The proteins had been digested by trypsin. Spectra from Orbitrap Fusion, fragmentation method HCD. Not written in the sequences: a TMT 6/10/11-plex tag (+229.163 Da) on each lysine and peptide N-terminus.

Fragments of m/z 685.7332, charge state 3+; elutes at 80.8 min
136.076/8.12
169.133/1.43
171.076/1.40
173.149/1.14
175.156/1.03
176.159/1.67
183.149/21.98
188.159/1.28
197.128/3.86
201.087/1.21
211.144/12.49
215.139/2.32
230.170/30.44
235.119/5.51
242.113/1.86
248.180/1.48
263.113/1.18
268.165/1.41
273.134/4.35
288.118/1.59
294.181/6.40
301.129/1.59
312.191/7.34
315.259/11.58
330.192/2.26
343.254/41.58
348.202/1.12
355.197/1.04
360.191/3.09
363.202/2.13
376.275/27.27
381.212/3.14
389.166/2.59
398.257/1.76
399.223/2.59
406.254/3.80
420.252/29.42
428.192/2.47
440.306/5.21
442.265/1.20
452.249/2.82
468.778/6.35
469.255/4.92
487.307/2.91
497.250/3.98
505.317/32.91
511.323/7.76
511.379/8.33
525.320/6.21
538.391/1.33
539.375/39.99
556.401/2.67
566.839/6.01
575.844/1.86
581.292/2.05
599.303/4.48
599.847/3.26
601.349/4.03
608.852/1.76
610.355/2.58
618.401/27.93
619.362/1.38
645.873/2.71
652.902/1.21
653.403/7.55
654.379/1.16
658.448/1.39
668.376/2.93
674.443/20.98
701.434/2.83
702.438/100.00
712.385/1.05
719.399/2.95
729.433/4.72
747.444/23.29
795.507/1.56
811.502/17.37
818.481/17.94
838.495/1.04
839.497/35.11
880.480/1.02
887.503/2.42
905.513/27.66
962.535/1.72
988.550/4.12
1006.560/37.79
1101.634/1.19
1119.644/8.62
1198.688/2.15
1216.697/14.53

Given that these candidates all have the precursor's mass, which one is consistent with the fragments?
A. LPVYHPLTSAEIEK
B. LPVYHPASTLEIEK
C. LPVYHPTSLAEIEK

A - LPVYHPLTSAEIEK. A count of matched b and y ions gives 21 for A, 15 for B and 17 for C.

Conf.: high, 99%
Peak assignments:
  702.438 b4
  343.254 b1
  539.375 b3
  1006.560 y7
  839.497 b5
  505.317 y2
  230.170 whole tag
  420.252 b5^2
  618.401 y3
  905.513 y6
  376.275 y1
  747.444 y4
  183.149 PL-28 internal
  674.443 a4
  818.481 y5
  811.502 a5
  1216.697 y9
  211.144 PL internal
  315.259 a1
  1119.644 y8
  511.379 a3
  136.076 immonium Y
  312.191 PLT internal
  294.181 PLT-18 internal
  468.778 b6^2
  525.320 b7^2
  566.839 b8-18^2
  235.119 HP internal
  440.306 b2
  729.433 y4-18
  599.303 PLTSAE internal
  273.134 YH-28 internal
  988.550 y7-18
  497.250 PVYH internal
  197.128 PV internal
  599.847 y9-18^2
  360.191 PVY internal
  719.399 b11^2
  668.376 y10-18^2
  487.307 y2-18
  645.873 b10-18^2
  389.166 TSAE internal
  399.223 PLTS internal
  610.355 b9-18^2
  887.503 y6-18
  215.139 LT internal
  1198.688 y9-18
  575.844 b8^2
  608.852 y9^2
  301.129 YH internal
  288.118 SAE internal
  169.133 PV-28 internal
  619.362 b9^2
  201.087 AE internal
  1101.634 y8-18
  348.202 HPL internal